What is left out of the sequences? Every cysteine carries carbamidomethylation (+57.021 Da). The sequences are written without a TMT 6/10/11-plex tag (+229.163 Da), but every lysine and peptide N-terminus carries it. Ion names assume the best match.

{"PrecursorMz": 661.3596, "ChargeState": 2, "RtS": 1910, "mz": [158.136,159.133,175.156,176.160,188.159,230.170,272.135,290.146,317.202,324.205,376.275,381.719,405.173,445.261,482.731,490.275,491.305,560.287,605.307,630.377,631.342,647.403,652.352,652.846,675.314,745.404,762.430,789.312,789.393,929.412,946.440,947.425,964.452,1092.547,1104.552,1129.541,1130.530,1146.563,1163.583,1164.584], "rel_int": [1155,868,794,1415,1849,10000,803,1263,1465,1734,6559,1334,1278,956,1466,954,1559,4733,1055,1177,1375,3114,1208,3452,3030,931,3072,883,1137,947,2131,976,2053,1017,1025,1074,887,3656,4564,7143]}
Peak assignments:
376.275	y1 +K
491.305	y2 +D
647.403	y3 +R
762.430	y4 +D
381.719	y4++
317.202	b1 +S
445.261	b2 +Q
560.287	b3 +D
675.314	b4 +D
946.440	b6 +RD
630.377	y3-NH3
745.404	y4-NH3
929.412	b6-NH3
652.352	precursor-H2O++
652.846	precursor-NH3++
272.135	internal DR
230.170	whole tag
Match: SQDDRDK, high, 99%
Mods: only the fixed ones
Elemental formula: C48[13C]8H94N14[15N]2O20
Monoisotopic mass: 1320.7039 Da
Error: +0.5 ppm
Intensity explained: 54%
Cleavages seen: 6 of 6
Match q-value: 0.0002
Taxon: Homo sapiens
Stretches of unproven order: none

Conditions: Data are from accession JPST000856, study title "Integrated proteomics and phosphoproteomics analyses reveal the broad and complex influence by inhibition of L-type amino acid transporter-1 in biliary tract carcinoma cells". The biological source of the sample is Homo sapiens. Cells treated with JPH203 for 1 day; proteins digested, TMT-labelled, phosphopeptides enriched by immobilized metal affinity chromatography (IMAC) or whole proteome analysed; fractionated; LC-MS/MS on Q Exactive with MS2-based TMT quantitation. Recorded for this sample: strain: KKU-213; material: biliary tract cancer cells; extract: whole proteome. The protease here was trypsin. Acquisition was done on Q Exactive.